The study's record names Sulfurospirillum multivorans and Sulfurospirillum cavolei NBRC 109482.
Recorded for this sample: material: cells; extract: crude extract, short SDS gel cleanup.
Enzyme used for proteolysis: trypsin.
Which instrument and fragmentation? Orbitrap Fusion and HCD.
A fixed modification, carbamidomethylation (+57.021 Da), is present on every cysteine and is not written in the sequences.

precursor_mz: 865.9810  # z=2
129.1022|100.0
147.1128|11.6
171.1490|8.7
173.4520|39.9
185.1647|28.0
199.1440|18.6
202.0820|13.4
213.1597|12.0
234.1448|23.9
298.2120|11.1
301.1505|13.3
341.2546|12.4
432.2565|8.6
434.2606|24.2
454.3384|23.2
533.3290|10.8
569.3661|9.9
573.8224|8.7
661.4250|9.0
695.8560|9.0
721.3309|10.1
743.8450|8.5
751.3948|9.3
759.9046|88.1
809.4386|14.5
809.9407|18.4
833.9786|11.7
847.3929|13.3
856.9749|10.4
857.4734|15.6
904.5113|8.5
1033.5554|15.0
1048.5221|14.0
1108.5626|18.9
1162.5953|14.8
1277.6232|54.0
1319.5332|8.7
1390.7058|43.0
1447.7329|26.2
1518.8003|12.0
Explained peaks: 129.1022 = y1-H2O, 759.9046 = y13^2, 1277.6232 = y11, 1390.7058 = y12, 185.1647 = a2, 434.2606 = y4, 234.1448 = y2, 454.3384 = b4, 809.9407 = y14^2 iso1, 857.4734 = precursor-NH3^2, 1033.5554 = y9, 1162.5953 = y10, 809.4386 = y14^2, 341.2546 = b3, 213.1597 = b2, 1518.8003 = y13, 147.1128 = y1, 533.3290 = y5, 856.9749 = precursor-H2O^2, 569.3661 = b5, 751.3948 = y13-NH3^2, 695.8560 = y12^2, 661.4250 = y6, 904.5113 = y8
Top candidate: IVKIDEENEKVSLSK
Conf.: high, 99%
Calculated monoisotopic mass: 1729.9462 Da | Precursor mass error: +0.7 ppm | Explained intensity: 71% | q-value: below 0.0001 | Neutral mass: 1729.947 Da